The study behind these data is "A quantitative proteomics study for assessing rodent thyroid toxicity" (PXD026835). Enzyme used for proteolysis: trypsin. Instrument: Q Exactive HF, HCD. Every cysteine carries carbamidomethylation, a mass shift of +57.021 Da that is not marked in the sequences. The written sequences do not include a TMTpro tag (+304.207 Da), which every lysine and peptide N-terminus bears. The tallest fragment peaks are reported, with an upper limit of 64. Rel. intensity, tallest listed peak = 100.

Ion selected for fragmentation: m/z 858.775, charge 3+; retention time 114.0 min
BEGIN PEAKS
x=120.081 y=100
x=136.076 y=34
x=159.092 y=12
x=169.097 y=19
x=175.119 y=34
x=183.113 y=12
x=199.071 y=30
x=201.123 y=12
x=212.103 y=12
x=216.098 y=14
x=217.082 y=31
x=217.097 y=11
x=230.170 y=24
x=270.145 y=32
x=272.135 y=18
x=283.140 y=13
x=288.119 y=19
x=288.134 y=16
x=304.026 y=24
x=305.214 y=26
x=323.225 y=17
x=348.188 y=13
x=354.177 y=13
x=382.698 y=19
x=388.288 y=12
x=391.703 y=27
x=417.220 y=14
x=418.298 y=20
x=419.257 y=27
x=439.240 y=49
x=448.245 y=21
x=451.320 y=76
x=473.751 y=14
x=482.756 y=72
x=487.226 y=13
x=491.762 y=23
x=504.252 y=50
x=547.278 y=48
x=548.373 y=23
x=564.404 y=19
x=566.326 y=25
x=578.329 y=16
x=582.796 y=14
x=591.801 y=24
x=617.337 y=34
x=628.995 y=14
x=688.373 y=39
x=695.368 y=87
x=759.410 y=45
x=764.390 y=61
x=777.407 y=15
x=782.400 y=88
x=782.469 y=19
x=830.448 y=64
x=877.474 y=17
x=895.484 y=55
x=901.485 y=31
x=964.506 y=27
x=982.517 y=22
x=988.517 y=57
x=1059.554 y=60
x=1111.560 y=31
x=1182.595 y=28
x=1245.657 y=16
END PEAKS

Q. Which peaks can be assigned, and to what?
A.
175.119 → y_1 +R
417.220 → y_3 +QN
504.252 → y_4 +S
617.337 → y_5 +L
688.373 → y_6 +A
759.410 → y_7 +A
830.448 → y_8 +A
901.485 → y_9 +A
988.517 → y_10 +S
1059.554 → y_11 +A
1245.657 → y_13 +SV
419.257 → b_1 +N
566.326 → b_2 +F
695.368 → b_3 +E
782.400 → b_4 +S
895.484 → b_5 +L
982.517 → b_6 +S
1111.560 → b_7 +E
1182.595 → b_8 +A
272.135 → y_2-NH3
487.226 → y_4-NH3
764.390 → b_4-H2O
877.474 → b_5-H2O
964.506 → b_6-H2O
183.113 → int SL-H2O
199.071 → int ES-H2O
201.123 → int SL
216.098 → int SQ
217.082 → int ES
288.119 → int SEA
120.081 → Imm-F
305.214 → intact tag

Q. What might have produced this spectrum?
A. {"NFESLSEAFSVASAAAALSQNR": 0.99}

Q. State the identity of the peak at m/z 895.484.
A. m/z 895.484 is identified as b_5, representing the first 5 residues (NFESL), charge 1+.

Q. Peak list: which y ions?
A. y1, y3, y4, y5, y6, y7, y8, y9, y10, y11 and y13.

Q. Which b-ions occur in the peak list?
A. b1, b2, b3, b4, b5, b6, b7 and b8.

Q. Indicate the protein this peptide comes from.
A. Dolichyl-diphosphooligosaccharide--protein glycosyltransferase subunit 2 (Rpn2, P25235), residues 245 to 266.